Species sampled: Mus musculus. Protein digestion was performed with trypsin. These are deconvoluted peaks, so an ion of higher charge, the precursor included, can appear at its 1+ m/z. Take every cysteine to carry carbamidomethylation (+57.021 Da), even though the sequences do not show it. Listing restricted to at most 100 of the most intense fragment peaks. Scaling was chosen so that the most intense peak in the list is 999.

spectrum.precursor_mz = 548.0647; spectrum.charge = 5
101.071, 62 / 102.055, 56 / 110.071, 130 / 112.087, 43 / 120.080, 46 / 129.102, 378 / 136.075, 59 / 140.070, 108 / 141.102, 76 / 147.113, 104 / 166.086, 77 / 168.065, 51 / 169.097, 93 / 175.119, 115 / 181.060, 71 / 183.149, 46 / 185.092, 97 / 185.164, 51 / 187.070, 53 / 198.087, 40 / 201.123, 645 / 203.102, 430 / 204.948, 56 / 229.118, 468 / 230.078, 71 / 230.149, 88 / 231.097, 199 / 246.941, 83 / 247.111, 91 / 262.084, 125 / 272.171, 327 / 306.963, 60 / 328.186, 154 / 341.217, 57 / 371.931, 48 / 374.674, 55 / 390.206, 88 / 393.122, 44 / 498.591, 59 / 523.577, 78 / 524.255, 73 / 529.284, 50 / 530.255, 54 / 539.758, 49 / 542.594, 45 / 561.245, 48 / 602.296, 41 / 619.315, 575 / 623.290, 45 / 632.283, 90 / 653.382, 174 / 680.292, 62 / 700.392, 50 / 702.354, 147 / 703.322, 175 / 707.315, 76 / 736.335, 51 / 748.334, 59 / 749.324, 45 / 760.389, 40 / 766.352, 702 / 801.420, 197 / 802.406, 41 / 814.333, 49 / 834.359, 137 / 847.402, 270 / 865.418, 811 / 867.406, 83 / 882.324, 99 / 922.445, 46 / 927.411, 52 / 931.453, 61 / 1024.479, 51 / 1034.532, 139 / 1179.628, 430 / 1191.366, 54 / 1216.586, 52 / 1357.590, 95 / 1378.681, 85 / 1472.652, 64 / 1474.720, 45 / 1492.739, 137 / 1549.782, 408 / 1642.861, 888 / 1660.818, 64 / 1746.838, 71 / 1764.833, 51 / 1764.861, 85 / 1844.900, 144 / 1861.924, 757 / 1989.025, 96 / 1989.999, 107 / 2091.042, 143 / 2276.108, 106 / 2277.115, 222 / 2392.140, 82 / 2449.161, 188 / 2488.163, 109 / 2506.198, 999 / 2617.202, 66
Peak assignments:
175.119 y1
272.171 y2
653.382 y5
1179.628 y10
1492.739 y13
1549.782 y14
1764.861 y16
1861.924 y17
931.453 y17^2
1989.999 y18
2091.042 y19
2277.115 y21
2392.140 y22
2449.161 y23
2506.198 y24
231.097 b2
1378.681 y12-17
1474.720 y13-18
1660.818 y15-17
1746.838 y16-18
1844.900 y17-17
922.445 y17-18^2
1216.586 y23-17^2
2488.163 y24-18
2617.202 y25-18
203.102 a2
230.078 GGD internal
101.071 Q immonium
102.055 E immonium
112.087 R-17 immonium
Top hit: TEGGDGETKPSQGPTDGSRPEPQRPR
Confidence: 99%
Modified residues: none; Elemental formula: C110H178N38O44; Explained intensity: 38%; Bond coverage: 14 of 25; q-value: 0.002; Termini: one end was not made by the enzyme; Residues whose order the peaks leave open: T1-E2, G6-E7, S11-Q12, P14-D16, G17-E21, P22-R24